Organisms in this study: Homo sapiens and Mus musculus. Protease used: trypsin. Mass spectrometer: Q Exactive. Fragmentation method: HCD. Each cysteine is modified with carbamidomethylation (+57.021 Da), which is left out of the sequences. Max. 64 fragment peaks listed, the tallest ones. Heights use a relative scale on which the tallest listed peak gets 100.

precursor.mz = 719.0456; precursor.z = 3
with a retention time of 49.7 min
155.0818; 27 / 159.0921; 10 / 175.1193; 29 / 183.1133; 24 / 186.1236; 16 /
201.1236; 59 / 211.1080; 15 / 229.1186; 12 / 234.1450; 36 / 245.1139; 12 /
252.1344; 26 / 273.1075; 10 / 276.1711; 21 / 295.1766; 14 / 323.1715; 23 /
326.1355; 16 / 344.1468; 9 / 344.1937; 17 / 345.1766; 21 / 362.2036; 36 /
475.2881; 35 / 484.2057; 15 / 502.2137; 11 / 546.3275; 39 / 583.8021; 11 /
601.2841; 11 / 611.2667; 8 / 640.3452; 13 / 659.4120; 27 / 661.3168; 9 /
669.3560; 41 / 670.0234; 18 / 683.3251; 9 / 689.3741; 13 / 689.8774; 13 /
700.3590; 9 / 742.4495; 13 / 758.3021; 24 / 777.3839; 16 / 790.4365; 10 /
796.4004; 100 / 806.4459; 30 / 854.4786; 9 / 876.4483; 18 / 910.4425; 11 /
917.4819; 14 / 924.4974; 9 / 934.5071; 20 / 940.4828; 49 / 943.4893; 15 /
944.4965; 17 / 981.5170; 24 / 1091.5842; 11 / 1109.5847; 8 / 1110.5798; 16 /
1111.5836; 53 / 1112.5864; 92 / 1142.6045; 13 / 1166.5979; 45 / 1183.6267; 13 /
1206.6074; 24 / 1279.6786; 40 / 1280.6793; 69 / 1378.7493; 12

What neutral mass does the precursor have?
2154.115 Da, calculated as (m/z − 1.00728) × 3.

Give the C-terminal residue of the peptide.
R, that is, arginine.

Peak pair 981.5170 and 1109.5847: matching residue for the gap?
Observed 128.0677, residue mass 128.0586, matched to glutamine (Q).

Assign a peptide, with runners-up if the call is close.
FKGDETVVIGQGKPYVFDR
Confidence: 0.99

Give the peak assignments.
175.1193 y1
276.1711 b2
583.8021 y10++
640.3452 y11++
670.0234 y18+++
689.8774 y12++
777.3839 b7
796.4004 y6
876.4483 b8
924.4974 y7
940.4828 y17++
981.5170 y8
1109.5847 y9
1166.5979 y10
1279.6786 y11
1378.7493 y12